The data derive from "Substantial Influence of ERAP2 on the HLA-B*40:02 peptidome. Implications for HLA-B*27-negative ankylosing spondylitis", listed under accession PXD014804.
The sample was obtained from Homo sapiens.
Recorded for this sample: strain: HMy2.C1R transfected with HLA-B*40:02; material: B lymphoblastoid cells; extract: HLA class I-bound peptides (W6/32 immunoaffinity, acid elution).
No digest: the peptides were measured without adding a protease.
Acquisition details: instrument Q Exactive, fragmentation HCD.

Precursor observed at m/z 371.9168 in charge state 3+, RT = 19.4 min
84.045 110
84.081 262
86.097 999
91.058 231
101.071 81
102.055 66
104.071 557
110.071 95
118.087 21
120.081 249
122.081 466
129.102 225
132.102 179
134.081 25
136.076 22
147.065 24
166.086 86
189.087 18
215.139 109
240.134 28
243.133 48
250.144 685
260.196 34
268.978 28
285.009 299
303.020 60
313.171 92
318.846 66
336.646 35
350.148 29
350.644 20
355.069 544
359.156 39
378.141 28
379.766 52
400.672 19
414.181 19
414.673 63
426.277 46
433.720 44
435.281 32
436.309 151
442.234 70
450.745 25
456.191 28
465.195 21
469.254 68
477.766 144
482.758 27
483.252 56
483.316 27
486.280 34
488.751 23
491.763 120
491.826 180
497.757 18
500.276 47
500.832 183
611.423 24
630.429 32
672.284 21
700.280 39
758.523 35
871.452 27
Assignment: IEIKNKKKL
Conf.: 75%
Other possibilities: EIIKRTLKI (prob. 20%)
Precursor neutral mass: 1112.729 Da
Peak identities (best match): 84.05 = imm(E-H2O), 84.08 = imm(K-NH3), 86.10 = imm(L/I), 102.06 = imm(E), 132.10 = y1, 215.14 = a2, 243.13 = b2, 260.20 = y2, 379.77 = y6^2, 436.31 = y7^2, 491.83 = b8^2, 500.83 = y8^2, 630.43 = y5, 758.52 = y6